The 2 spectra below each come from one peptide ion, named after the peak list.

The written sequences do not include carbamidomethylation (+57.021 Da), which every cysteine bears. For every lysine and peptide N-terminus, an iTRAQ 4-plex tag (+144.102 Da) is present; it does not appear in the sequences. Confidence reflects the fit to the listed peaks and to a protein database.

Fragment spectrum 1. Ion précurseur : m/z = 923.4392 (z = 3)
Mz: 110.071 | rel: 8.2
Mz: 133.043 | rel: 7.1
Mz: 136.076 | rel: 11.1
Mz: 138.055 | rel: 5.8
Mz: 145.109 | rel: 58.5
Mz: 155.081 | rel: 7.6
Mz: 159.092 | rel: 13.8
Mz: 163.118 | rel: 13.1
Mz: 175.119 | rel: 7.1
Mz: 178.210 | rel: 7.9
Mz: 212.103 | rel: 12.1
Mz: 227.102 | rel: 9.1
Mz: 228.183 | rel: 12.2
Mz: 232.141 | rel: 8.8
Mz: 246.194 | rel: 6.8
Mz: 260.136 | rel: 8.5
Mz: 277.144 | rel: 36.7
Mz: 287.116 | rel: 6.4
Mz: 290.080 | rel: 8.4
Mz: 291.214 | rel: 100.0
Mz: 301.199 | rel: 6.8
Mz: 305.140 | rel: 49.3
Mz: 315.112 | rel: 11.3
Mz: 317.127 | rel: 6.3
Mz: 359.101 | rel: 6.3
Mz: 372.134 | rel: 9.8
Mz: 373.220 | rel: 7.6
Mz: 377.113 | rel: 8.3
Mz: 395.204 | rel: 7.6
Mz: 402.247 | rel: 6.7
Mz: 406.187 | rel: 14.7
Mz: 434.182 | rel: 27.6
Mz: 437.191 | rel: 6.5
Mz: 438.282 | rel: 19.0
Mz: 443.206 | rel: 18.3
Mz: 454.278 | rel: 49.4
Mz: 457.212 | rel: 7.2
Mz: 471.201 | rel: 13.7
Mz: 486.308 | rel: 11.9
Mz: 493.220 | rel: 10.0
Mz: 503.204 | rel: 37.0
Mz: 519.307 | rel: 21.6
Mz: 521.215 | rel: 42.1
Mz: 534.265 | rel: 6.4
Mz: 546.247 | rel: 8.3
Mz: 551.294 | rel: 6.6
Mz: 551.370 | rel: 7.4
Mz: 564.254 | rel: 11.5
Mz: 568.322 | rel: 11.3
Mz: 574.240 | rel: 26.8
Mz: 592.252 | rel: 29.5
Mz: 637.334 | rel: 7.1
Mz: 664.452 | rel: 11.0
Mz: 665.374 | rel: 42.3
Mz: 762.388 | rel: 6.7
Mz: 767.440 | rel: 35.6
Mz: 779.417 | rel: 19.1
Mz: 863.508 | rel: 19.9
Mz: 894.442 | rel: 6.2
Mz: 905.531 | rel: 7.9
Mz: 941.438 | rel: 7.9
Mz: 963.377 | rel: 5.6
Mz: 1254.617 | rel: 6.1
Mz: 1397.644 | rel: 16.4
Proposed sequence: CESAPGCGVWQRPMIDNPNYK isolated at M+1
How sure: 98%
Matched peaks:
Mz: 110.071 | rel: 8.2 | assignment: unknown
Mz: 133.043 | rel: 7.1 | assignment: imm C(cam)
Mz: 136.076 | rel: 11.1 | assignment: imm Y
Mz: 138.055 | rel: 5.8 | assignment: unknown
Mz: 145.109 | rel: 58.5 | assignment: tag ion
Mz: 155.081 | rel: 7.6 | assignment: int(PG)
Mz: 159.092 | rel: 13.8 | assignment: imm W
Mz: 163.118 | rel: 13.1 | assignment: unknown
Mz: 175.119 | rel: 7.1 | assignment: unknown
Mz: 178.210 | rel: 7.9 | assignment: unknown
Mz: 212.103 | rel: 12.1 | assignment: int(NP)
Mz: 227.102 | rel: 9.1 | assignment: unknown
Mz: 228.183 | rel: 12.2 | assignment: unknown
Mz: 232.141 | rel: 8.8 | assignment: unknown
Mz: 246.194 | rel: 6.8 | assignment: unknown
Mz: 260.136 | rel: 8.5 | assignment: unknown
Mz: 277.144 | rel: 36.7 | assignment: a1
Mz: 287.116 | rel: 6.4 | assignment: unknown
Mz: 290.080 | rel: 8.4 | assignment: unknown
Mz: 291.214 | rel: 100.0 | assignment: y1
Mz: 301.199 | rel: 6.8 | assignment: unknown
Mz: 305.140 | rel: 49.3 | assignment: b1
Mz: 315.112 | rel: 11.3 | assignment: int(PGC)
Mz: 317.127 | rel: 6.3 | assignment: int(CGV)
Mz: 359.101 | rel: 6.3 | assignment: unknown
Mz: 372.134 | rel: 9.8 | assignment: int(PGCG)
Mz: 373.220 | rel: 7.6 | assignment: unknown
Mz: 377.113 | rel: 8.3 | assignment: unknown
Mz: 395.204 | rel: 7.6 | assignment: unknown
Mz: 402.247 | rel: 6.7 | assignment: unknown
Mz: 406.187 | rel: 14.7 | assignment: a2
Mz: 434.182 | rel: 27.6 | assignment: b2
Mz: 437.191 | rel: 6.5 | assignment: unknown
Mz: 438.282 | rel: 19.0 | assignment: unknown
Mz: 443.206 | rel: 18.3 | assignment: unknown
Mz: 454.278 | rel: 49.4 | assignment: y2
Mz: 457.212 | rel: 7.2 | assignment: int(PMID)
Mz: 471.201 | rel: 13.7 | assignment: int(PGCGV)
Mz: 486.308 | rel: 11.9 | assignment: unknown
Mz: 493.220 | rel: 10.0 | assignment: a3
Mz: 503.204 | rel: 37.0 | assignment: b3-H2O
Mz: 519.307 | rel: 21.6 | assignment: unknown
Mz: 521.215 | rel: 42.1 | assignment: b3
Mz: 534.265 | rel: 6.4 | assignment: unknown
Mz: 546.247 | rel: 8.3 | assignment: unknown
Mz: 551.294 | rel: 6.6 | assignment: y3-NH3
Mz: 551.370 | rel: 7.4 | assignment: unknown
Mz: 564.254 | rel: 11.5 | assignment: a4
Mz: 568.322 | rel: 11.3 | assignment: y3
Mz: 574.240 | rel: 26.8 | assignment: b4-H2O
Mz: 592.252 | rel: 29.5 | assignment: b4
Mz: 637.334 | rel: 7.1 | assignment: unknown
Mz: 664.452 | rel: 11.0 | assignment: unknown
Mz: 665.374 | rel: 42.3 | assignment: y4
Mz: 762.388 | rel: 6.7 | assignment: y5-NH3
Mz: 767.440 | rel: 35.6 | assignment: unknown
Mz: 779.417 | rel: 19.1 | assignment: y5
Mz: 863.508 | rel: 19.9 | assignment: unknown
Mz: 894.442 | rel: 6.2 | assignment: y6
Mz: 905.531 | rel: 7.9 | assignment: unknown
Mz: 941.438 | rel: 7.9 | assignment: unknown
Mz: 963.377 | rel: 5.6 | assignment: b8
Mz: 1254.617 | rel: 6.1 | assignment: unknown
Mz: 1397.644 | rel: 16.4 | assignment: unknown

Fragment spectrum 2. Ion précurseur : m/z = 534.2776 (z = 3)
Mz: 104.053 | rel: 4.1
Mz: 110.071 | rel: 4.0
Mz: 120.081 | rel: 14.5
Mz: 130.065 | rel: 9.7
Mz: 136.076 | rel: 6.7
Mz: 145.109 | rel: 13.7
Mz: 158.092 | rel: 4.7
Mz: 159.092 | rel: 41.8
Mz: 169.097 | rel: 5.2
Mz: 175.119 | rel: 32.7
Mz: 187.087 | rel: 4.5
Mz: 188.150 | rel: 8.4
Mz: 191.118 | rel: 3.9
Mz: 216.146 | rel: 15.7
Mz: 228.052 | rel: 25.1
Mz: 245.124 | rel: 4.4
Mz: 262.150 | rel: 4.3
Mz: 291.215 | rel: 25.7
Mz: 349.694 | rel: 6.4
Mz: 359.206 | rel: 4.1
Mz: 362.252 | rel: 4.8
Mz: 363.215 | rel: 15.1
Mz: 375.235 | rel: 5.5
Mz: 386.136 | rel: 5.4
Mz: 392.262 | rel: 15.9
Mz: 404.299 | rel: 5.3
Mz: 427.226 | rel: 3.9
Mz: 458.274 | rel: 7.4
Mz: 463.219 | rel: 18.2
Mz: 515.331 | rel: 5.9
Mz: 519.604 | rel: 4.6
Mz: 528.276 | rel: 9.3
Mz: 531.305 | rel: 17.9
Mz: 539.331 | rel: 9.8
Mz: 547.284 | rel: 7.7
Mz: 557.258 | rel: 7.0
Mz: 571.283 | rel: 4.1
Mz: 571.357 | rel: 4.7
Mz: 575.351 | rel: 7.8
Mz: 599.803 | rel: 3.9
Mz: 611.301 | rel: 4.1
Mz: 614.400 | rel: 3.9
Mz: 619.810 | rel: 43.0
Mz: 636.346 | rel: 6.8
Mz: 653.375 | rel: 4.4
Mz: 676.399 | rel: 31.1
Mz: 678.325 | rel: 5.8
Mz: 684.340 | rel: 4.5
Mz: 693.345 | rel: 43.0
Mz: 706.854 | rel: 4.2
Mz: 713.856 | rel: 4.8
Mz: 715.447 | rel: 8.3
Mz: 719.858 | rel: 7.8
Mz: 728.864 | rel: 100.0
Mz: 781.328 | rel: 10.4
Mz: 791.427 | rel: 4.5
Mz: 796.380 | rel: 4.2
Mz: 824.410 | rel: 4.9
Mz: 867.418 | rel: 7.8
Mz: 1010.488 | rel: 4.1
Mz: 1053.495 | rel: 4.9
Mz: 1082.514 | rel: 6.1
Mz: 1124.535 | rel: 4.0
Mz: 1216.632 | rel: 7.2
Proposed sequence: AFPAWADTSILSR with a sodium ion in place of a proton (+21.982 Da); the site is not settled
How sure: 90%
Matched peaks:
Mz: 104.053 | rel: 4.1 | assignment: unknown
Mz: 110.071 | rel: 4.0 | assignment: unknown
Mz: 120.081 | rel: 14.5 | assignment: imm F
Mz: 130.065 | rel: 9.7 | assignment: unknown
Mz: 136.076 | rel: 6.7 | assignment: unknown
Mz: 145.109 | rel: 13.7 | assignment: tag ion
Mz: 158.092 | rel: 4.7 | assignment: y1-NH3
Mz: 159.092 | rel: 41.8 | assignment: imm W
Mz: 169.097 | rel: 5.2 | assignment: int(PA)
Mz: 175.119 | rel: 32.7 | assignment: y1
Mz: 187.087 | rel: 4.5 | assignment: unknown
Mz: 188.150 | rel: 8.4 | assignment: a1
Mz: 191.118 | rel: 3.9 | assignment: unknown
Mz: 216.146 | rel: 15.7 | assignment: b1
Mz: 228.052 | rel: 25.1 | assignment: unknown
Mz: 245.124 | rel: 4.4 | assignment: y2-NH3
Mz: 262.150 | rel: 4.3 | assignment: y2
Mz: 291.215 | rel: 25.7 | assignment: unknown
Mz: 349.694 | rel: 6.4 | assignment: unknown
Mz: 359.206 | rel: 4.1 | assignment: unknown
Mz: 362.252 | rel: 4.8 | assignment: unknown
Mz: 363.215 | rel: 15.1 | assignment: b2
Mz: 375.235 | rel: 5.5 | assignment: y3
Mz: 386.136 | rel: 5.4 | assignment: unknown
Mz: 392.262 | rel: 15.9 | assignment: unknown
Mz: 404.299 | rel: 5.3 | assignment: unknown
Mz: 427.226 | rel: 3.9 | assignment: unknown
Mz: 458.274 | rel: 7.4 | assignment: unknown
Mz: 463.219 | rel: 18.2 | assignment: unknown
Mz: 515.331 | rel: 5.9 | assignment: unknown
Mz: 519.604 | rel: 4.6 | assignment: unknown
Mz: 528.276 | rel: 9.3 | assignment: parent-H2O+++
Mz: 531.305 | rel: 17.9 | assignment: b4
Mz: 539.331 | rel: 9.8 | assignment: unknown
Mz: 547.284 | rel: 7.7 | assignment: unknown
Mz: 557.258 | rel: 7.0 | assignment: unknown
Mz: 571.283 | rel: 4.1 | assignment: y10++
Mz: 571.357 | rel: 4.7 | assignment: unknown
Mz: 575.351 | rel: 7.8 | assignment: y5
Mz: 599.803 | rel: 3.9 | assignment: unknown
Mz: 611.301 | rel: 4.1 | assignment: y11-NH3++
Mz: 614.400 | rel: 3.9 | assignment: unknown
Mz: 619.810 | rel: 43.0 | assignment: y11++
Mz: 636.346 | rel: 6.8 | assignment: unknown
Mz: 653.375 | rel: 4.4 | assignment: unknown
Mz: 676.399 | rel: 31.1 | assignment: y6
Mz: 678.325 | rel: 5.8 | assignment: unknown
Mz: 684.340 | rel: 4.5 | assignment: y12-H2O++
Mz: 693.345 | rel: 43.0 | assignment: y12++
Mz: 706.854 | rel: 4.2 | assignment: unknown
Mz: 713.856 | rel: 4.8 | assignment: unknown
Mz: 715.447 | rel: 8.3 | assignment: unknown
Mz: 719.858 | rel: 7.8 | assignment: unknown
Mz: 728.864 | rel: 100.0 | assignment: unknown
Mz: 781.328 | rel: 10.4 | assignment: unknown
Mz: 791.427 | rel: 4.5 | assignment: unknown
Mz: 796.380 | rel: 4.2 | assignment: y7-NH3
Mz: 824.410 | rel: 4.9 | assignment: unknown
Mz: 867.418 | rel: 7.8 | assignment: y8-NH3
Mz: 1010.488 | rel: 4.1 | assignment: unknown
Mz: 1053.495 | rel: 4.9 | assignment: y9-NH3
Mz: 1082.514 | rel: 6.1 | assignment: unknown
Mz: 1124.535 | rel: 4.0 | assignment: y10-NH3
Mz: 1216.632 | rel: 7.2 | assignment: unknown

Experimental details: Organism: Mus musculus. Protein digestion was performed with trypsin. Mass spectrometer used: Q Exactive.